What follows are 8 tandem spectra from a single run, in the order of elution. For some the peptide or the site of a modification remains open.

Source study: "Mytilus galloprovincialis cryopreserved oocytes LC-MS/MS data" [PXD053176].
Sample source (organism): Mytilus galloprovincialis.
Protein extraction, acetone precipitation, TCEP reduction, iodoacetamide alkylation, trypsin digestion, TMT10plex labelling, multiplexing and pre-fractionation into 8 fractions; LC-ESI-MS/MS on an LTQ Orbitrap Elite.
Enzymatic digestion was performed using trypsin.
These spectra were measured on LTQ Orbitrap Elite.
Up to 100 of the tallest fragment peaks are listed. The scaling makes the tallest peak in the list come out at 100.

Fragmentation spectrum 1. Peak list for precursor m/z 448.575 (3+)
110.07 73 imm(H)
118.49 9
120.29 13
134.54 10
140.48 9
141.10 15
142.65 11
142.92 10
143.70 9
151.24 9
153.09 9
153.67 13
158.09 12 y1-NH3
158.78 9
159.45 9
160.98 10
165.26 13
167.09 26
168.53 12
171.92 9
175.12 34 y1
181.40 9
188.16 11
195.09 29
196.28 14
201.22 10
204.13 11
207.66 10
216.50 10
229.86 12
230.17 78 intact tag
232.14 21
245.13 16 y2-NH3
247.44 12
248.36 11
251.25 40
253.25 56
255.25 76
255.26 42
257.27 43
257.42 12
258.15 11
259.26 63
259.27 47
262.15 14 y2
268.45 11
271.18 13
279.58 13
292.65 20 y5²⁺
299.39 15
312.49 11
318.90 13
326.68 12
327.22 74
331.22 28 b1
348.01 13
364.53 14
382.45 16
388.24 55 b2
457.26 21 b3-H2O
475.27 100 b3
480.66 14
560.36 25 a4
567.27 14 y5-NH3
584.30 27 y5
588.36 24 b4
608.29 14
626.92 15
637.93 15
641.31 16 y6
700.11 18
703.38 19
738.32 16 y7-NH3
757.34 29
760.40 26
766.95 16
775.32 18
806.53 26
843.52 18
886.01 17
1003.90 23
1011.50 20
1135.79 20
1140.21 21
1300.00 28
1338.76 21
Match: [TMT6plex]-TGSINGHGQSR via the M+1 peak, probable, 85%; else [TMT6plex]-TGSIN[Deamidated]GHGQSR, unlikely, 10%
Either deamidation, or the instrument picked a heavier isotope.
Modifications: a TMT 6/10/11-plex tag on the N-terminus; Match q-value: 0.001; Observed mass: 1342.703 Da (M+1 peak)

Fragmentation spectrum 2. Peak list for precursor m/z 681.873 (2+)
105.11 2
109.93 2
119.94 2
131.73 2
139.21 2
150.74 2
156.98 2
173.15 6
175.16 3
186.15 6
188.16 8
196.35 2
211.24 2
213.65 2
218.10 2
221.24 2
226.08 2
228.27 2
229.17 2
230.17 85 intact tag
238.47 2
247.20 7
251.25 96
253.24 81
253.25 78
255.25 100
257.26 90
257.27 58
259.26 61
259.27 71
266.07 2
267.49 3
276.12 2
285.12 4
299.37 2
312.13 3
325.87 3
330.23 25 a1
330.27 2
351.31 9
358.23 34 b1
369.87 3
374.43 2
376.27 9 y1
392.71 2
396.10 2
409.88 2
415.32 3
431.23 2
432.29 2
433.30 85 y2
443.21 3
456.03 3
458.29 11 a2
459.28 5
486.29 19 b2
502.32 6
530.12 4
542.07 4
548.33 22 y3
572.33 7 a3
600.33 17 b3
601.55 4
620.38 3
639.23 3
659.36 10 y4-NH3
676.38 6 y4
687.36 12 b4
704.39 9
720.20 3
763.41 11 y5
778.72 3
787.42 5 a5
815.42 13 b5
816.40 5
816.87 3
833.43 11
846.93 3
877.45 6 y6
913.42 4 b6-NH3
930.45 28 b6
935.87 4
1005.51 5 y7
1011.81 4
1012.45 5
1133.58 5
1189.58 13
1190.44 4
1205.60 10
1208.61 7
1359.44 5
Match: [TMT6plex]-QQNSQN[Deamidated]GK[TMT6plex], confident, 99%
Modifications: a TMT 6/10/11-plex tag on the N-terminus, deamidation on N6 and a TMT 6/10/11-plex tag on K8; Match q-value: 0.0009; Observed mass: 1361.731 Da

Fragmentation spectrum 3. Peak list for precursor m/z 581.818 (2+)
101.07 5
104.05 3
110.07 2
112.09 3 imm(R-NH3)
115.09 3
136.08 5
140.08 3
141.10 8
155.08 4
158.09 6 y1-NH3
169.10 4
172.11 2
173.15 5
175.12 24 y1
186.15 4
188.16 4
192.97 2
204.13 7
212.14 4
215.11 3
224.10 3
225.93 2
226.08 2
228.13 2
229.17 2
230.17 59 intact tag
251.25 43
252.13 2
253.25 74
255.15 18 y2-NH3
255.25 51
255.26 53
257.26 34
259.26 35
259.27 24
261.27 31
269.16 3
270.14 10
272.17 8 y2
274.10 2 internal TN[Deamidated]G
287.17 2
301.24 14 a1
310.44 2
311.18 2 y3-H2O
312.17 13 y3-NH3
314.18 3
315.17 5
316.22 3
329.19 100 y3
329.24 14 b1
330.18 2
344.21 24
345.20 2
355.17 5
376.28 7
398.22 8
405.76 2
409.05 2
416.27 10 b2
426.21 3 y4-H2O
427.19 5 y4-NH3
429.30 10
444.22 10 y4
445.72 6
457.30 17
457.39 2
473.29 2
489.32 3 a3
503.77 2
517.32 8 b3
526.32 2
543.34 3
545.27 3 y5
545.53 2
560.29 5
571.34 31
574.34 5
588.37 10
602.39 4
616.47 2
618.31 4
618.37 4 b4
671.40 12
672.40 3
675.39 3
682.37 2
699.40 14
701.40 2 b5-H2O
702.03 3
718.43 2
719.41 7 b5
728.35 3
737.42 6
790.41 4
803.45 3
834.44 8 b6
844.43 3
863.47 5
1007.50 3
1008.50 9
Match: [TMT6plex]-VSTTTN[Deamidated]GPR, confident, 99%
Modifications: a TMT 6/10/11-plex tag on the N-terminus and deamidation on N6; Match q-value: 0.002; Observed mass: 1161.621 Da

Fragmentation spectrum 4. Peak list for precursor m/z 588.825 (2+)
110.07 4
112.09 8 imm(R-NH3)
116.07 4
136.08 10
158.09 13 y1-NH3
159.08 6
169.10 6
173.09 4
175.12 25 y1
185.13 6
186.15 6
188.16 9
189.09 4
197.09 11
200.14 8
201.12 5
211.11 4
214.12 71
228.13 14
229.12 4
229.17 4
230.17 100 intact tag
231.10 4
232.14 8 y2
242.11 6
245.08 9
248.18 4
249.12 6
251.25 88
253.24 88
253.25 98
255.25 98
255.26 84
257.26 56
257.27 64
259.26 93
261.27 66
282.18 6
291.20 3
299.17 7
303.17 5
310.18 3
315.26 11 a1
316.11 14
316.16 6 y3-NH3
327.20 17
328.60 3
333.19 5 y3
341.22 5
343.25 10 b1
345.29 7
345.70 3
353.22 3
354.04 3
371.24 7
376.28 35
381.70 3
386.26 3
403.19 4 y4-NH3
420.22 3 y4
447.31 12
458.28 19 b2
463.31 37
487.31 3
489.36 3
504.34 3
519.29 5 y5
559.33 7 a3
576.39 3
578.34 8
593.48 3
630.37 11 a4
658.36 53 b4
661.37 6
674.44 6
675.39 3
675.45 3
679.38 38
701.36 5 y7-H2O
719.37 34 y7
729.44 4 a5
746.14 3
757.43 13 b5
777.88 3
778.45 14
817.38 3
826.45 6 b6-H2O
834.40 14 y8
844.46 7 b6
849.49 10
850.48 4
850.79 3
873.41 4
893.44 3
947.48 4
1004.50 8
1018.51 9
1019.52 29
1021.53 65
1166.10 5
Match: [TMT6plex]-LDEAVSTGR, probable, 90%
Modifications: a TMT 6/10/11-plex tag on the N-terminus; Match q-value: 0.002; Observed mass: 1175.635 Da; Termini: one end was not made by the enzyme

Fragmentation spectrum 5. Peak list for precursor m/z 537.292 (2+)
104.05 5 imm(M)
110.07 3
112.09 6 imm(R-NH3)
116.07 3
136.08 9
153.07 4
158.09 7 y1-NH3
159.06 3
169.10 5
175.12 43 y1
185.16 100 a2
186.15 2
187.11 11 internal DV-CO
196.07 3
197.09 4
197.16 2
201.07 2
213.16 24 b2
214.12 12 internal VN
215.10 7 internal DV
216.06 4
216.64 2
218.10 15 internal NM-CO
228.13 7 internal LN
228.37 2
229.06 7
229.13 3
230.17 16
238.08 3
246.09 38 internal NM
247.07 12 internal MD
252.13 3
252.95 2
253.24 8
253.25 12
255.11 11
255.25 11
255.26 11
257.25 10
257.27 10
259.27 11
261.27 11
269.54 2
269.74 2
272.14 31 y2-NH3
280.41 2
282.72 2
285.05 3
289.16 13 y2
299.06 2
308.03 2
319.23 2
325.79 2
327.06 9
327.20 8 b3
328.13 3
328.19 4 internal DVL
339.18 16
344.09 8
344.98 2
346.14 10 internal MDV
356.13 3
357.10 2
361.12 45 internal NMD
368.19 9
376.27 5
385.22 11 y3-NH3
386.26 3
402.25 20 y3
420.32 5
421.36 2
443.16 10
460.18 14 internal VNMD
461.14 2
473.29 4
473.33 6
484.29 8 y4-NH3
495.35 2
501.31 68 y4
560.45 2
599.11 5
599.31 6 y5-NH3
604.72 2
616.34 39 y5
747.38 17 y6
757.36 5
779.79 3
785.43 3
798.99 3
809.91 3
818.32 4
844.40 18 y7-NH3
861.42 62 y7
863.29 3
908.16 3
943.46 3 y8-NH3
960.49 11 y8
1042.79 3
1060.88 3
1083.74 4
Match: LVNMDVLNR, confident, 99%
Modifications: none; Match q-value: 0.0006; Observed mass: 1072.569 Da

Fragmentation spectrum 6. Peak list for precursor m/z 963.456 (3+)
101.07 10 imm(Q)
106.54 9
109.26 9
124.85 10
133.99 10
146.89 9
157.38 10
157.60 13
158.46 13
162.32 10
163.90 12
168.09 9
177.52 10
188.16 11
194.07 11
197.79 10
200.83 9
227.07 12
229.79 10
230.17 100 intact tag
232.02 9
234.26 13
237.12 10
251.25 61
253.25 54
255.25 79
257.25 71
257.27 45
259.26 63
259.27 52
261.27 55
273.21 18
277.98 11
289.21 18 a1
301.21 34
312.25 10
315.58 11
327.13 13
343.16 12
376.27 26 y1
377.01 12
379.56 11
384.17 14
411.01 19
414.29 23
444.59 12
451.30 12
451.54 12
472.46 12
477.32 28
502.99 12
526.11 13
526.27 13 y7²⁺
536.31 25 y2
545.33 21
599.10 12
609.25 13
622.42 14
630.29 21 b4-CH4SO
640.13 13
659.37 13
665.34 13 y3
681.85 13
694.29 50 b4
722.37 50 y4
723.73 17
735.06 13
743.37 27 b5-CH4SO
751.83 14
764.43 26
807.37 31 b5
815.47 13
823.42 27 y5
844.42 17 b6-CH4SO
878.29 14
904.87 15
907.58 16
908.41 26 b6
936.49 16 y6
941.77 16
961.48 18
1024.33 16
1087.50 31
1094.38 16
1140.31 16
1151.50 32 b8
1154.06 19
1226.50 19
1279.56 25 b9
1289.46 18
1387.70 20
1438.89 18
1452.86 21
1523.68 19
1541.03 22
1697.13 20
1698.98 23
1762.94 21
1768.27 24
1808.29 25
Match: [TMT6plex]-SM[Oxidation]DDLTQDQTVQETDITGEC[Carbamidomethyl]K[TMT6plex], confident, 99%
Modifications: a TMT 6/10/11-plex tag on the N-terminus, oxidation on M2, carbamidomethylation on C20 and a TMT 6/10/11-plex tag on K21; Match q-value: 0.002; Observed mass: 2887.346 Da; Termini: one end was not made by the enzyme

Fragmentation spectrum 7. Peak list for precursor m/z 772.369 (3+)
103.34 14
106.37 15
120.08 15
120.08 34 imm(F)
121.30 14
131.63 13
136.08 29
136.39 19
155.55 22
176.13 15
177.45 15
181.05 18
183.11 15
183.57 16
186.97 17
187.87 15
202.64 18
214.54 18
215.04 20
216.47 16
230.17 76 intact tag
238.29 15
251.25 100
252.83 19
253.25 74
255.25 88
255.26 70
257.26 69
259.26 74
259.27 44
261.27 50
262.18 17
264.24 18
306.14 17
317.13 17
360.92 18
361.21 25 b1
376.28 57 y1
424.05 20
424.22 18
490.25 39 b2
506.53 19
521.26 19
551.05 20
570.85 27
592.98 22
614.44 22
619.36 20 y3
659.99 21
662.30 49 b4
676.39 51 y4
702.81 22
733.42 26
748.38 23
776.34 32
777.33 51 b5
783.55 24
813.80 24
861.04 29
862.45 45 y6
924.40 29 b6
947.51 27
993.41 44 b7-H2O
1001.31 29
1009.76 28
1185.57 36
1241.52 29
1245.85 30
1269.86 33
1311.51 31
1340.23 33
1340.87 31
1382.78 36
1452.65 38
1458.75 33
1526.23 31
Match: [TMT6plex]-MEGDN[Deamidated]FSLSGNAAN[Deamidated]GENK[TMT6plex], confident, 98%
Modifications: a TMT 6/10/11-plex tag on the N-terminus, deamidation on N5, deamidation on N14 and a TMT 6/10/11-plex tag on K18; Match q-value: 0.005; Observed mass: 2314.085 Da

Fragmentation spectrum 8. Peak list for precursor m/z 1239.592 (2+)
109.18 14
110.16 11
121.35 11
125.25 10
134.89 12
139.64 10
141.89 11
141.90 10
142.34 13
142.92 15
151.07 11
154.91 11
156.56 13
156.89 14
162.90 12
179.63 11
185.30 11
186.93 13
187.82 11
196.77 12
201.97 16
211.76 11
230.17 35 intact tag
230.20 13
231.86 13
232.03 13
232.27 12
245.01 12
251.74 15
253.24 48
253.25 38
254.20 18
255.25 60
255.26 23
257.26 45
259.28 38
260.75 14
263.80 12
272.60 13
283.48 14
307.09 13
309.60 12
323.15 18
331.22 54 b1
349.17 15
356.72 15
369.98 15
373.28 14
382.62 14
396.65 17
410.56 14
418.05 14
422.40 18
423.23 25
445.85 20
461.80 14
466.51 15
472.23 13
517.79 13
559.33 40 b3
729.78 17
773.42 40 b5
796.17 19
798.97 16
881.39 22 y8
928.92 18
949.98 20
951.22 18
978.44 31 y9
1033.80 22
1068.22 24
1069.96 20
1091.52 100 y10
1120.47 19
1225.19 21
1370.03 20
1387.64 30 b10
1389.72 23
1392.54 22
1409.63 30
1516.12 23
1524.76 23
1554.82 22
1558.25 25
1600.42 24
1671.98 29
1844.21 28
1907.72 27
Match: [TMT6plex]-TVEVDWDTPDIPPVEVVSDD with a sodium ion in place of a proton (+21.982 Da) (unlocalised), possible, 40%
Observed mass: 2477.169 Da